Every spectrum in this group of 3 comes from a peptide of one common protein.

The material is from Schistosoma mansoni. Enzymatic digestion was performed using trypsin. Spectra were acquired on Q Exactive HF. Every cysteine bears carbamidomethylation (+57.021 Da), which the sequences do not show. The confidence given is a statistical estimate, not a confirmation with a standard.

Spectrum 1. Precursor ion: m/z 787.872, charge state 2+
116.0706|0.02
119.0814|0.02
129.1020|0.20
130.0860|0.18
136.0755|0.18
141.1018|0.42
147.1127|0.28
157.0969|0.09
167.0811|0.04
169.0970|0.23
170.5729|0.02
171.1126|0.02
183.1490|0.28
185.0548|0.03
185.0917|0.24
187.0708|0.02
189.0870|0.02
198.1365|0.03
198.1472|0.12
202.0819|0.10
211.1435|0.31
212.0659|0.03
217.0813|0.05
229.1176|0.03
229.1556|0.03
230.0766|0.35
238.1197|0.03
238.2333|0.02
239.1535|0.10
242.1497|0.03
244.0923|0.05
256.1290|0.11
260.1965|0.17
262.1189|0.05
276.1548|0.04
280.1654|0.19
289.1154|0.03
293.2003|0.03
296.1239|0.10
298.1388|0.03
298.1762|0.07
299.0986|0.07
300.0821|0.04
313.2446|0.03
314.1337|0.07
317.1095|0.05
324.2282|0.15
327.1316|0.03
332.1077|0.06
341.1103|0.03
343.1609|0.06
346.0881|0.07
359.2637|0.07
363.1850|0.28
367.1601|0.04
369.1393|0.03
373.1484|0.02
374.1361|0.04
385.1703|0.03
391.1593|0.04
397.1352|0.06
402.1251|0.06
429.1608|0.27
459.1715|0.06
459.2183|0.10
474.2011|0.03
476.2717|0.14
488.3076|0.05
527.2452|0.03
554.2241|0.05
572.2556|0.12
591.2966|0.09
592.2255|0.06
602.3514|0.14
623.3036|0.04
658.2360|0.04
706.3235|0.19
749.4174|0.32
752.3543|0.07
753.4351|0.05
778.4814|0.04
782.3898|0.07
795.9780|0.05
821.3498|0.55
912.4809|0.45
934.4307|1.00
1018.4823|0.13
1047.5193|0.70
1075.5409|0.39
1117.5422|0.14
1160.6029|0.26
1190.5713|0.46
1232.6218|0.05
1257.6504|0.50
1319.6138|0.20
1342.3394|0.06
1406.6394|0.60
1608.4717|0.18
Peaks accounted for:
- y1-H2O, 129.1020
- y1-NH3, 130.0860
- imm. Y, 136.0755
- a2, 141.1018
- y1, 147.1127
- b2, 169.0970
- b3-H2O, 238.1197
- b3, 256.1290
- y2, 260.1965
- internal-PSE-H2O, 296.1239
- internal-PSE, 314.1337
- internal-SED, 332.1077
- internal-NEV, 343.1609
- y3, 359.2637
- b4-H2O, 367.1601
- internal-FNE-H2O, 373.1484
- b4, 385.1703
- internal-FNE, 391.1593
- internal-PSED, 429.1608
- internal-YYF, 474.2011
- y4, 488.3076
- internal-YFNE, 554.2241
- internal-PSEDY, 592.2255
- y5, 602.3514
- y6, 749.4174
- y12^2+, 752.3543
- y7, 912.4809
- y8, 1075.5409
- y9, 1190.5713
- y10, 1319.6138
- y11, 1406.6394
Hits:
* APSEDYYFNEVIK | 99%
Probably co-isolated: DNSPLLLDDDISEK (2+), giving b2 230.0766, y2 276.1548, b3 317.1095, y3 363.1850, y4 476.2717, b5 527.2452, y5 591.2966, y6 706.3235, y7 821.3498, y8 934.4307, y9 1047.5193, y10 1160.6029, y11 1257.6504

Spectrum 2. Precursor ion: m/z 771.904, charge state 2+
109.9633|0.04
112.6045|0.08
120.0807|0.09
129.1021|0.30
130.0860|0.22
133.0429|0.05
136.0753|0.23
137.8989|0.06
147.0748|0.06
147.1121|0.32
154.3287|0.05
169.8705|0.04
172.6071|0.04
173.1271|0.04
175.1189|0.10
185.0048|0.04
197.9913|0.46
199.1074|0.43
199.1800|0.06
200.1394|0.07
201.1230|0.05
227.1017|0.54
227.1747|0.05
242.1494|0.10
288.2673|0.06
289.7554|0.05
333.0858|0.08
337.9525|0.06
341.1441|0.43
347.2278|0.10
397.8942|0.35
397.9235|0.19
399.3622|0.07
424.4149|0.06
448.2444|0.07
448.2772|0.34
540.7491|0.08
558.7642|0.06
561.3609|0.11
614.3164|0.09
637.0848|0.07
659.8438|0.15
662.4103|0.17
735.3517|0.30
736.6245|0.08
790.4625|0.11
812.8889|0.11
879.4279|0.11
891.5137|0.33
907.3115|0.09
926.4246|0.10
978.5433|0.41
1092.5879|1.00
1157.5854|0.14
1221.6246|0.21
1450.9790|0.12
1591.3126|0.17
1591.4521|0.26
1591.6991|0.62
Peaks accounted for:
- y1-H2O, 129.1021
- y1-NH3, 130.0860
- y1, 147.1121
- internal-PEN, 341.1441
- y3, 347.2278
- y4, 448.2772
- y5, 561.3609
- y12^2+, 659.8438
- y6, 662.4103
- y7, 790.4625
- y8, 891.5137
- y9, 978.5433
- y10, 1092.5879
- y11, 1221.6246
Hits:
* [Gln->pyro-Glu]-QIPENSTQTLTSIK | 99%

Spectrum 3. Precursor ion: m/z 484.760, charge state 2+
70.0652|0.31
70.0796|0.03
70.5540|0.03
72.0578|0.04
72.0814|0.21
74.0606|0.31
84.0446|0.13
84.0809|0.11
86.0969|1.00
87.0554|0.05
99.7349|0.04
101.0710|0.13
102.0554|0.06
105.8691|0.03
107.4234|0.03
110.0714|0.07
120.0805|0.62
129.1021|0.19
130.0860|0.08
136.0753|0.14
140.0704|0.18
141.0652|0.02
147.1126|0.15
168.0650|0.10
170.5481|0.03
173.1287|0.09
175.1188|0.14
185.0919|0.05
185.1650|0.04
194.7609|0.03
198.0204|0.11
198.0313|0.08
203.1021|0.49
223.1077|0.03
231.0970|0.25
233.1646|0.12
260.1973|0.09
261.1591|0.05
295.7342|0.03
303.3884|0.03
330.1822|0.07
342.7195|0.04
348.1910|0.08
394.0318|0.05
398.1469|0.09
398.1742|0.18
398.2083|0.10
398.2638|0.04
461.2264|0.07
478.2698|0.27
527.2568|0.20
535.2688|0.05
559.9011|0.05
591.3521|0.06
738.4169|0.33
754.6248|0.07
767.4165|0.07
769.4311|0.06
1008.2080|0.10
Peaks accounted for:
- a1, 74.0606
- imm. E-H2O, 84.0446
- imm. K-NH3, 84.0809
- imm. L/I, 86.0969
- imm. E, 102.0554
- imm. F, 120.0805
- y1-H2O, 129.1021
- y1-NH3, 130.0860
- y1, 147.1126
- a2, 203.1021
- b2, 231.0970
- internal-FI-CO, 233.1646
- y2, 260.1973
- internal-FI, 261.1591
- internal-FIS-H2O, 330.1822
- internal-FIS, 348.1910
- y4, 478.2698
- y5, 591.3521
- y6, 738.4169
Hits:
* TEFISMIK | 99%

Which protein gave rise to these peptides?
Transporter (A0A3Q0KM03).

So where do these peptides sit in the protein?
APSEDYYFNEVIK (202-214), TEFISMIK (602-609), QIPENSTQTLTSIK (726-739).

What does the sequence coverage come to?
The sequence coverage is 35 of 817 residues, equal to 4%.